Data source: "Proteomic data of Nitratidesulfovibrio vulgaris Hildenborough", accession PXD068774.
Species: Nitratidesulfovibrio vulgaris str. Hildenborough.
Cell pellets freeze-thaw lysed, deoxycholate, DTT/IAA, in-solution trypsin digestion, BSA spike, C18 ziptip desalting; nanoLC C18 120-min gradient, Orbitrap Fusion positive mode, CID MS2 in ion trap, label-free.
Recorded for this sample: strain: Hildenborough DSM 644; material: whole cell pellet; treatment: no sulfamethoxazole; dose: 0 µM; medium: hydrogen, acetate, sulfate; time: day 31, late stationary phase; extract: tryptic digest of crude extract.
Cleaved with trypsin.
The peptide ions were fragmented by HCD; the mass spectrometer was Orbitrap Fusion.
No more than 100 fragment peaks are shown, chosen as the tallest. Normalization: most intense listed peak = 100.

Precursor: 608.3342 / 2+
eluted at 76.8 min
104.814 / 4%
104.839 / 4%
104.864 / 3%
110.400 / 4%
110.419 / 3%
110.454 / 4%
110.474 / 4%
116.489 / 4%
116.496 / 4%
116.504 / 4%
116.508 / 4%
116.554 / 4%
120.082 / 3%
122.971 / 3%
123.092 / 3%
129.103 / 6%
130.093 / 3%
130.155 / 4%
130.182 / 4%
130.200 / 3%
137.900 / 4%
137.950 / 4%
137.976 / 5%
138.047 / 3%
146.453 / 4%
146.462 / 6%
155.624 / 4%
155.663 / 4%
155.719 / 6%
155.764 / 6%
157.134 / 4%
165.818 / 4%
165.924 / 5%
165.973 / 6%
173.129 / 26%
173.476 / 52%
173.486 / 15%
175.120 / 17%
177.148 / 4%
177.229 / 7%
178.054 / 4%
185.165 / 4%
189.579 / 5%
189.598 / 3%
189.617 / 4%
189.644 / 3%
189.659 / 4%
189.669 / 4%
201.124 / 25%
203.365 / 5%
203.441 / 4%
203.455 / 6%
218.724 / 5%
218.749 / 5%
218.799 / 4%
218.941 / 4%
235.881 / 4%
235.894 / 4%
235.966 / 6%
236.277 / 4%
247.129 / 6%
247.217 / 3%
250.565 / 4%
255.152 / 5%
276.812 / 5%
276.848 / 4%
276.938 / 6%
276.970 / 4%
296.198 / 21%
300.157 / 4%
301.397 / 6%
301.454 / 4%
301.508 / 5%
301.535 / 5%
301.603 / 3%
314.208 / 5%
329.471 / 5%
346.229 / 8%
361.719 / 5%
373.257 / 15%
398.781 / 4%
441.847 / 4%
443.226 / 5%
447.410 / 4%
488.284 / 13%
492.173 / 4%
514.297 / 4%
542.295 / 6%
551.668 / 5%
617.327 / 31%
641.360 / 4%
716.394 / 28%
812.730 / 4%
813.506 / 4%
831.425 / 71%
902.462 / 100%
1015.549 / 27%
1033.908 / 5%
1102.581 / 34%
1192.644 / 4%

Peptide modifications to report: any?
No reportable modification.

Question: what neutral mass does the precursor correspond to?
Result 1214.654 Da; calc: (m/z − 1.00728) × 2.

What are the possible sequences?
LSLADVEDVVR, near certain, 99%

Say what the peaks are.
[(175.120, "y1 +R"), (373.257, "y3 +VV"), (488.284, "y4 +D"), (617.327, "y5 +E"), (716.394, "y6 +V"), (831.425, "y7 +D"), (902.462, "y8 +A"), (1015.549, "y9 +L"), (1102.581, "y10 +S"), (201.124, "b2 +LS"), (314.208, "b3 +L"), (443.226, "y8-NH3++"), (296.198, "b3-H2O"), (173.129, "a2"), (300.157, "int. LAD")]

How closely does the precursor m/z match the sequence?
A theoretical m/z of 608.3326 puts the error at +2.6 ppm.

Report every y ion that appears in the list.
y1, y3, y4, y5, y6, y7, y8, y9 and y10.

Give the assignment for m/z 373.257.
m/z 373.257 represents y3, namely the last 3 residues (VVR), charge 1+.

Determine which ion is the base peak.
The annotation at m/z 902.462 is y8, which stands for the last 8 residues (ADVEDVVR), charge 1+.